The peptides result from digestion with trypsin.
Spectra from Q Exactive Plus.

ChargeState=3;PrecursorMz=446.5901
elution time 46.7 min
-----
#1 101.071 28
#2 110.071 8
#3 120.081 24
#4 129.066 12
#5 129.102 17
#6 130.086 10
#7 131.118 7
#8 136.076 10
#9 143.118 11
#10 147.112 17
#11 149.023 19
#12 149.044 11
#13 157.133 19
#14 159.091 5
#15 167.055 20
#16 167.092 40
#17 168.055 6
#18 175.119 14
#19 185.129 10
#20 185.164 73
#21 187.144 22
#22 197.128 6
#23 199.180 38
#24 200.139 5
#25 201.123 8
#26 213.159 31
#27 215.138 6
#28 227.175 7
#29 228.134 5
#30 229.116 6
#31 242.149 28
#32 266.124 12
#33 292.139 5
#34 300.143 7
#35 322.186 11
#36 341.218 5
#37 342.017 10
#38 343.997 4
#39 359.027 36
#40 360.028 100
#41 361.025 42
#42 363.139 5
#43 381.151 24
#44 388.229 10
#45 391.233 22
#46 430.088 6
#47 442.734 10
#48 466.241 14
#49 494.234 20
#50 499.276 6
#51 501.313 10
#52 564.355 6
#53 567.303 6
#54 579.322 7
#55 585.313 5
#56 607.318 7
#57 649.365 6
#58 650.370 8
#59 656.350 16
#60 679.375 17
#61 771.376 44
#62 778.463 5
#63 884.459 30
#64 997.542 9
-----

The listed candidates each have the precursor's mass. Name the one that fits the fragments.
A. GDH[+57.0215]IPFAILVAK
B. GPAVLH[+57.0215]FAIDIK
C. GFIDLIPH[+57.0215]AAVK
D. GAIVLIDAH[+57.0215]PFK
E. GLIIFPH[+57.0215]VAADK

Best fit: D

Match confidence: 0.90
Fragment matches: a2 (101.07) | imm. H (110.07) | imm. F (120.08) | b2 (129.07) | y1-H2O (129.10) | y1-NH3 (130.09) | y1 (147.11) | b3 (242.15) | b4 (341.22) | int DAH[+57.0215] (381.15) | y3 (391.23) | y7^2+ (442.73) | int IDAH[+57.0215] (494.23) | y8^2+ (499.28) | y4-H2O (567.30) | y4 (585.31) | y5 (656.35) | y6 (771.38) | y7 (884.46) | y8 (997.54)